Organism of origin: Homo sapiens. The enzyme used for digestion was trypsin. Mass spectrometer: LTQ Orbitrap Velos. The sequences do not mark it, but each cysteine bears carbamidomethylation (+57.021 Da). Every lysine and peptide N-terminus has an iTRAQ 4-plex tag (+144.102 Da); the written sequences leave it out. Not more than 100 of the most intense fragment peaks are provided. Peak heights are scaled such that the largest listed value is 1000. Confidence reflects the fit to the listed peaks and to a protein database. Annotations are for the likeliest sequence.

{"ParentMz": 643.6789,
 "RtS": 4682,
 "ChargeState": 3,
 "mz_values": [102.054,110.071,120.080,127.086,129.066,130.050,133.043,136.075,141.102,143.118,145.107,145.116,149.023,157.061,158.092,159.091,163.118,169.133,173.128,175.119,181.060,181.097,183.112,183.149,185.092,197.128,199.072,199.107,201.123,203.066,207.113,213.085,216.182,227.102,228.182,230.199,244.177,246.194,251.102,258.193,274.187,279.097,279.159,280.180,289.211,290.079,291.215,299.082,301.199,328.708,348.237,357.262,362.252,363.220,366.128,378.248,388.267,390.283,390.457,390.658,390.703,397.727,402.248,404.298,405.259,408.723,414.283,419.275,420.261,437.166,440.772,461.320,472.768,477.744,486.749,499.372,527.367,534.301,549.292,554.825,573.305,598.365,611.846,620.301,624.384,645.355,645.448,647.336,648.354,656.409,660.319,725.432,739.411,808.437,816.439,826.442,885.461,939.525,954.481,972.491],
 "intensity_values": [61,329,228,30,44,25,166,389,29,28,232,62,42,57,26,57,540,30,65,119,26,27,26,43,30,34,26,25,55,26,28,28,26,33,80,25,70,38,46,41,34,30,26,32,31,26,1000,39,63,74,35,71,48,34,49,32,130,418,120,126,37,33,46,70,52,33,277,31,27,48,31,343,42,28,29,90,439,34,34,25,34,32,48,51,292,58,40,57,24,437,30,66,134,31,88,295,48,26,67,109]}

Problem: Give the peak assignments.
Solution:
mz,ion
291.215,y1
390.283,y2
461.320,y3
624.384,y4
739.411,y5
826.442,y6
939.525,y7
244.177,b1
357.262,b2
414.283,b3
527.367,b4
656.409,b5
816.439,b6
274.187,y1-NH3
808.437,y6-H2O
885.461,b7-H2O
972.491,b8-H2O
216.182,a1
499.372,a4
173.128,internal SI-CO
183.112,internal SI-H2O
201.123,internal SI
203.066,internal SD
251.102,internal DY-CO
279.097,internal DY
290.079,internal EC
366.128,internal SDY
437.166,internal SDYA
102.054,immonium E
133.043,immonium C(cam)
136.075,immonium Y

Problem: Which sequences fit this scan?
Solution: VIGIECSSISDYAVK
Probability correct: 0.99

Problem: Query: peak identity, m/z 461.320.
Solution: The ion y3 accounts for m/z 461.320: the last 3 residues (AVK), charge 1+.